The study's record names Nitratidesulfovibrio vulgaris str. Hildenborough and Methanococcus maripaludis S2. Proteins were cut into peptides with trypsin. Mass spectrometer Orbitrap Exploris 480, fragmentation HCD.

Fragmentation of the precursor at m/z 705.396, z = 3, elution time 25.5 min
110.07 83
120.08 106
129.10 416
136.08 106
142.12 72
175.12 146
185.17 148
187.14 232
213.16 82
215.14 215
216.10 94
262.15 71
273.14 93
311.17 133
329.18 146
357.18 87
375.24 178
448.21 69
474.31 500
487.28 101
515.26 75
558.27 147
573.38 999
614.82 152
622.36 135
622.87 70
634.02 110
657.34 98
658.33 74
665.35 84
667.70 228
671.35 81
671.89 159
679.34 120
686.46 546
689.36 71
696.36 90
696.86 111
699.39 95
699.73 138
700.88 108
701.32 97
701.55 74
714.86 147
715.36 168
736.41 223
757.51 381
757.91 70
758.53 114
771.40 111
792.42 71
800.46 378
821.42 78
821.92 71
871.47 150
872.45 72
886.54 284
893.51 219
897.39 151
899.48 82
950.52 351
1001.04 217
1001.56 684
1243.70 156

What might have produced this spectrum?
ITNWKEVGGKDEAIVVISR 99%

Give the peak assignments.
y(1) at 175.12; int(IV-CO) at 185.17; a(2) at 187.14; int(IV) at 213.16; b(2) at 215.14; int(TN) at 216.10; y(2) at 262.15; b(3)-H2O at 311.17; b(3) at 329.18; y(3) at 375.24; y(4) at 474.31; b(4) at 515.26; int(NWKE) at 558.27; y(5) at 573.38; b(11)^2+ at 614.82; y(12)^2+ at 622.36; y(17)^3+ at 634.02; y(18)^3+ at 667.70; y(13)^2+ at 671.89; b(12)^2+ at 679.34; y(6) at 686.46; precursor-H2O^3+ at 699.39; precursor-H2O^3+ isotope at 699.73; b(13)^2+ at 714.86; b(13)^2+ isotope at 715.36; y(14)^2+ at 736.41; b(14)^2+ at 771.40; y(15)^2+ at 800.46; b(7) at 871.47; y(8) at 886.54; y(16)^2+ at 893.51; y(17)^2+ at 950.52; y(18)^2+ at 1001.04; y(9) at 1001.56; y(12) at 1243.70